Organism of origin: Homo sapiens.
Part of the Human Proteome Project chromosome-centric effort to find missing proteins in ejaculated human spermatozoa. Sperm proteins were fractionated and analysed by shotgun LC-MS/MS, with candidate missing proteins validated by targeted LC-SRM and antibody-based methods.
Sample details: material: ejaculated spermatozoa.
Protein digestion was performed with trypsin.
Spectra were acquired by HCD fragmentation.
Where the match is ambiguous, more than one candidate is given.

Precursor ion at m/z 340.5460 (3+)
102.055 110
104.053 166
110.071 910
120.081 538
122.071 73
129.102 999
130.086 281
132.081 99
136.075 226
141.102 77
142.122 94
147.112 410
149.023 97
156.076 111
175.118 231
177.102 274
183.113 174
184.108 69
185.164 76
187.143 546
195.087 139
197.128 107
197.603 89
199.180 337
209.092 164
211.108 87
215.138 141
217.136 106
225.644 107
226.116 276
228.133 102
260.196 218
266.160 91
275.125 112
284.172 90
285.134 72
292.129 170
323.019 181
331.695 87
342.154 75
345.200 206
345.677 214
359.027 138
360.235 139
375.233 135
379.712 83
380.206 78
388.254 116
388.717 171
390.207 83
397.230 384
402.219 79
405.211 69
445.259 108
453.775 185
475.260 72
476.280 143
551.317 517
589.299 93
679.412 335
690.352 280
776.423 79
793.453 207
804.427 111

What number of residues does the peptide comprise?
Peptide length = 8 residues.

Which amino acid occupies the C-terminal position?
K, that is, lysine.

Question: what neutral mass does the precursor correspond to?
Applying (m/z − 1.00728) × 3 yields 1018.616 Da.

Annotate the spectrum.
  147.11 y1
  260.20 y2
  388.25 y3
  551.32 y4
  679.41 y5
  793.45 y6
  397.23 y6^2
  453.78 y7^2
  129.10 y1-H2O
  130.09 y1-NH3
  331.70 y5-NH3^2
  776.42 y6-NH3
  388.72 y6-NH3^2
  445.26 y7-NH3^2
  199.18 a2
  405.21 internal YQL
  136.08 imm. Y

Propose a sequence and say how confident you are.
ILNKYQLK (0.99)

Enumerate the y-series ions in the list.
y1, y2, y3, y4, y5, y6 and y7.

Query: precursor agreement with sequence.
From the calculated m/z, 340.5464, an error of -1.3 ppm follows.

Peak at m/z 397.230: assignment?
The annotation at m/z 397.230 is y6^2, which stands for the last 6 residues (NKYQLK), charge 2+.

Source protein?
Serine/threonine-protein phosphatase with EF-hands 1 (PPEF1, O14829), residues 390 to 397.